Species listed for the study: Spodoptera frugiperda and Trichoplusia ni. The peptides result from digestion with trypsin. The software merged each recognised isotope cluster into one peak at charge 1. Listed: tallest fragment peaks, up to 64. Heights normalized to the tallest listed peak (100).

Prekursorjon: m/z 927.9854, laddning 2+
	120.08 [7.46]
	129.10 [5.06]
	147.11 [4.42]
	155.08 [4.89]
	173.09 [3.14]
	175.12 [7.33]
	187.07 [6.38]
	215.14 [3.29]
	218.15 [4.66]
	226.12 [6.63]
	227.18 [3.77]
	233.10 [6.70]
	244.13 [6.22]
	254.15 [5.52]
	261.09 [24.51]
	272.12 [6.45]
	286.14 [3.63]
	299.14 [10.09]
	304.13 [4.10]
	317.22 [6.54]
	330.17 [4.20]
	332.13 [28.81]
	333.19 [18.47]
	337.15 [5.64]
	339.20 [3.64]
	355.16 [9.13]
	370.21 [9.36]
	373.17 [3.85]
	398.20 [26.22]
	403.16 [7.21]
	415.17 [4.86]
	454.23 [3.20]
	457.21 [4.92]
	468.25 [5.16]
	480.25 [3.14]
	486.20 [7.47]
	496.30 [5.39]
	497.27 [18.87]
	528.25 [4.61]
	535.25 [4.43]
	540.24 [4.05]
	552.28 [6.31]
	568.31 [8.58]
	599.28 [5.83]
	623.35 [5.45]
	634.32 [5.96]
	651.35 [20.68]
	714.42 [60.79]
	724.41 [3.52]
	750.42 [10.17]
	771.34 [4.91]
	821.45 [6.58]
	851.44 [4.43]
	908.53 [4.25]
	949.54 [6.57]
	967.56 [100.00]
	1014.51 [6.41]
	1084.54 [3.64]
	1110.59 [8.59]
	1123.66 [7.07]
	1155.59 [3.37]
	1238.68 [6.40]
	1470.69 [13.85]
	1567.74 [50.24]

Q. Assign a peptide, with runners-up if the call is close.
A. MEAATLDGVPGVPSNVVAK [99%]

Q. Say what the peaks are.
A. y1 +K at 147.11, y2 +A at 218.15, y3 +V at 317.22, y7 at 714.42, y10 +PGV at 967.56, y12 +GV at 1123.66, y13 +D at 1238.68, b2 +ME at 261.09, b3 +A at 332.13, b4 +A at 403.16, y1-H2O at 129.10, y10-H2O at 949.54, b5-H2O at 486.20, b6-H2O at 599.28, b8-H2O at 771.34, a2 at 233.10, a3 at 304.13, internal PG at 155.08, internal AT at 173.09, internal TL at 215.14, internal AAT-H2O at 226.12, internal AAT at 244.13, internal GVP at 254.15, internal EAA at 272.12, internal PSN at 299.14, internal TLD at 330.17, internal EAAT at 373.17, internal VPSN at 398.20, internal PSNVV at 497.27, internal PGVPSN at 552.28, internal PSNVVA at 568.31

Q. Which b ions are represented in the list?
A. b2, b3 and b4.

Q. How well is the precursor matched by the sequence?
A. The m/z should be 927.9851 in theory, so the error is +0.3 ppm.